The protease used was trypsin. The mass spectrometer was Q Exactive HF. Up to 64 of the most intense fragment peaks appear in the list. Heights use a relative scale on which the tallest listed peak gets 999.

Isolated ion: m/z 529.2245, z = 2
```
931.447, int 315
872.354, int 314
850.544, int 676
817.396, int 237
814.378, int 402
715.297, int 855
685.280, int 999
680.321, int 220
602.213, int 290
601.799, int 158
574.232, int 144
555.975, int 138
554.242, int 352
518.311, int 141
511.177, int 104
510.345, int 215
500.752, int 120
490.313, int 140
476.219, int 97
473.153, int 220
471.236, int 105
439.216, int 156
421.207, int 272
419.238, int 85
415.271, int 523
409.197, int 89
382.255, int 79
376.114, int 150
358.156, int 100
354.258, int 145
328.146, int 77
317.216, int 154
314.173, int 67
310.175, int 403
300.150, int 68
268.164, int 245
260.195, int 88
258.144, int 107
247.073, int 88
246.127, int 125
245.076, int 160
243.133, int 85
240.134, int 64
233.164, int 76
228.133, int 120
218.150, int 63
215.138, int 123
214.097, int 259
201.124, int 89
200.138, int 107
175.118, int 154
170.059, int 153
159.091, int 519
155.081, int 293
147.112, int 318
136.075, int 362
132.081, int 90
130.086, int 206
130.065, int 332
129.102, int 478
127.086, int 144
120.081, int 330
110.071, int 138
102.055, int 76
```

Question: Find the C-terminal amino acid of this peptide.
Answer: Lysine (K).

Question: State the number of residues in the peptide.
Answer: Length: 7 residues.

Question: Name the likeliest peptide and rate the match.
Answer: WWMDEYK (99%)

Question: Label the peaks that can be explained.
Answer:
immonium E	102.055
y1-H2O	129.102
y1-NH3	130.086
immonium Y	136.075
y1	147.112
immonium W	159.091
y2	310.175
MDE internal	376.114
y3-H2O	421.207
y3	439.216
y4	554.242
y5	685.280